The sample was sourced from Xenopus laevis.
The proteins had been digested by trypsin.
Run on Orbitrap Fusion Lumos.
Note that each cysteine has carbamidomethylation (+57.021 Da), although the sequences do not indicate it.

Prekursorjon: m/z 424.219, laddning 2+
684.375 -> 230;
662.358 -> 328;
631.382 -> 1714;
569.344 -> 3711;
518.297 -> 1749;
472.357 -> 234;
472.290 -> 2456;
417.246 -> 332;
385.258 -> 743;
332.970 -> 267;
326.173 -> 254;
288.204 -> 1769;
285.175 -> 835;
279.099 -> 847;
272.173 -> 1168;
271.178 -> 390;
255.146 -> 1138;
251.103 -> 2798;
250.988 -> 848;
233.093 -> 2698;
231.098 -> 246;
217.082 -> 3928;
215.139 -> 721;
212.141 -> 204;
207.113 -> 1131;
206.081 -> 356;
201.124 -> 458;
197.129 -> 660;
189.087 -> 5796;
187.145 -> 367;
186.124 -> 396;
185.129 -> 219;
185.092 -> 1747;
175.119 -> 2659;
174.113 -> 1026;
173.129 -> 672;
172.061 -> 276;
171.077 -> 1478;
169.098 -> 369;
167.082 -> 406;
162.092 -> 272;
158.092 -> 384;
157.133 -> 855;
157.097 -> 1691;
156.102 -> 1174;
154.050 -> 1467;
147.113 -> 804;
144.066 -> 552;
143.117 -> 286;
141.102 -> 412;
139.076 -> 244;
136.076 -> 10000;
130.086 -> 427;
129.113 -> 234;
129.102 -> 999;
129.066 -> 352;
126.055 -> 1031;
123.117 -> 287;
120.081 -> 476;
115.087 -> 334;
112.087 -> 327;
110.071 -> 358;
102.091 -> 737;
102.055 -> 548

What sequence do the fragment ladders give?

The precursor appears at m/z 424.219 with charge 2+; its neutral mass is 846.423 Da.

y ladder as read from the C-terminus, with water plus a proton (19.018) as the base:
y1 175.119: +156.101 = R
y2 272.173: +97.054 = P
y3 385.258: +113.085 = L/I
y4 472.290: +87.032 = S
y5 569.344: +97.054 = P
y6 684.375: +115.031 = D
Remainder from the last y ion to MH+: 163.06 = Y

YDPSLPR is the matched peptide, and its calculated mass is 846.424 Da. The masses do not tell L from I, so that choice is not read from the ladders.

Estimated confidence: 0.99
Peaks accounted for: 175.119: y1 | 272.173: y2 | 385.258: y3 | 472.290: y4 | 569.344: y5 | 285.175: y5^2 | 684.375: y6 | 279.099: b2 | 158.092: y1-NH3 | 255.146: y2-NH3 | 251.103: a2 | 112.087: imm. R-NH3 | 129.113: imm. R | 136.076: imm. Y